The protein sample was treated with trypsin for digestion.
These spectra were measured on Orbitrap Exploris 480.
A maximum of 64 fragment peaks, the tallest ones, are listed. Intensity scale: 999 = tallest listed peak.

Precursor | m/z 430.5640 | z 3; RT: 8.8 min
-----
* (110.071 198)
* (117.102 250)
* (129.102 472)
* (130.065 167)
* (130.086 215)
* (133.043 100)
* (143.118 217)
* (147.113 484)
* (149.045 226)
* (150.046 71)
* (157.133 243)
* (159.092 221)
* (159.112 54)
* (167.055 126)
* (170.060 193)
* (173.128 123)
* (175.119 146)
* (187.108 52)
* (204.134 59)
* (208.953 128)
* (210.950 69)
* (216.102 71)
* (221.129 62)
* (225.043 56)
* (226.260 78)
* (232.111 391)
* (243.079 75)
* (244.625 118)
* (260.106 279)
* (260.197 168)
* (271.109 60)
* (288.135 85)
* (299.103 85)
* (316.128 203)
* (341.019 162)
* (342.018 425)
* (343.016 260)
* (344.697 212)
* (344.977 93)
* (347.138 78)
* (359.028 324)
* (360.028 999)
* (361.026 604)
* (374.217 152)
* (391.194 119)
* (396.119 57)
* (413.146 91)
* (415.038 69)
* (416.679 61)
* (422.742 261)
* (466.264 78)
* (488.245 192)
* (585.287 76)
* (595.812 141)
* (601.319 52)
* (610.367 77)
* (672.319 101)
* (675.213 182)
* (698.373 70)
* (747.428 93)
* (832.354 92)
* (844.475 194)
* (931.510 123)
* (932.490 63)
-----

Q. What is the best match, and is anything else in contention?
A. VC[+57.0215]VSPHNHVIK
Match confidence: high, 99%

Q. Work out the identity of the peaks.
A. 147.11 is y_1 | 129.10 is y_1-H2O | 232.11 is a_2 | 260.11 is b_2 | 422.74 is y_7++ | 130.09 is y_1-NH3 | 110.07 is imm(H) | 844.48 is y_7 | 260.20 is y_2 | 374.22 is y_6++ | 595.81 is y_10++ | 931.51 is y_8 | 133.04 is imm(C(cam)) | 747.43 is y_6 | 347.14 is internal-C[+57.0215]VS | 610.37 is y_5 | 585.29 is internal-PHNHV | 698.37 is internal-PHNHVI

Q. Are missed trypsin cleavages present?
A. There are none.

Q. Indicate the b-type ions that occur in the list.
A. b2.